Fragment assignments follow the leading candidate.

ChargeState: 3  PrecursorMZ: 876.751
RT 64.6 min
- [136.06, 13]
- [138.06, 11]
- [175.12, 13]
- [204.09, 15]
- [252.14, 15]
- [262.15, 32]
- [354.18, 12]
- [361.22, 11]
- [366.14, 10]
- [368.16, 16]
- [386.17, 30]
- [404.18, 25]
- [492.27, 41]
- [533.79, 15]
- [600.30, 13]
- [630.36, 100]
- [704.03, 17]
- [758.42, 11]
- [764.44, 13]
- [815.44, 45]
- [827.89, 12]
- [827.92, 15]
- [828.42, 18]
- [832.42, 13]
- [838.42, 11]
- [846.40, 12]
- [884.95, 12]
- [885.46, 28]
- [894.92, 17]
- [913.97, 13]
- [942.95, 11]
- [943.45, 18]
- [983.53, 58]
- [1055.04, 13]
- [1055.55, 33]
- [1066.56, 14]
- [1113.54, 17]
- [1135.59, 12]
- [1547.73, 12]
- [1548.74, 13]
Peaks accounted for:
y1	175.12
internal GPP	252.14
y2	262.15
internal PAGQ	354.18
y3	361.22
b5-H2O	386.17
b5	404.18
y10++	492.27
y11-H3PO4++	533.79
b7	600.30
y6	630.36
y7	758.42
y8	815.44
y19++	942.95
y19++ isotope	943.45
y10	983.53
y11-H3PO4	1066.56
b18-H3PO4	1547.73
b18-H3PO4 isotope	1548.74
Sequences that fit:
  SSGATPVSGPPPPSASST(+79.97)PAGQPTAVSR (65%)
  SSGATPVSGPPPPSAS(+79.97)STPAGQPTAVSR (10%)
  SSGATPVSGPPPPS(+79.97)ASSTPAGQPTAVSR (5%)
  none of these (20%)
The doubt is over which residue is modified.
Taxon: Homo sapiens

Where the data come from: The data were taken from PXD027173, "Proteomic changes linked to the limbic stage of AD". The sample comes from Homo sapiens. Postmortem brain regions affected in the limbic stage of Alzheimer's disease (Braak III-IV) were compared with control brains by global proteomics, acetylation stoichiometry and phosphoproteomics. The regions are total hippocampus, CA1, entorhinal cortex and perirhinal cortex. Only 7 runs are deposited here, all from Alzheimer's disease tissue, mostly phosphoproteome runs. Sample conditions: material: brain tissue, perirhinal cortex; clinical group: Alzheimer's disease (Braak stage III-IV); extract: Fe(III)-IMAC phosphopeptide enrichment. The digesting enzyme was trypsin. Fragmentation by HCD; spectra measured on Q Exactive HF.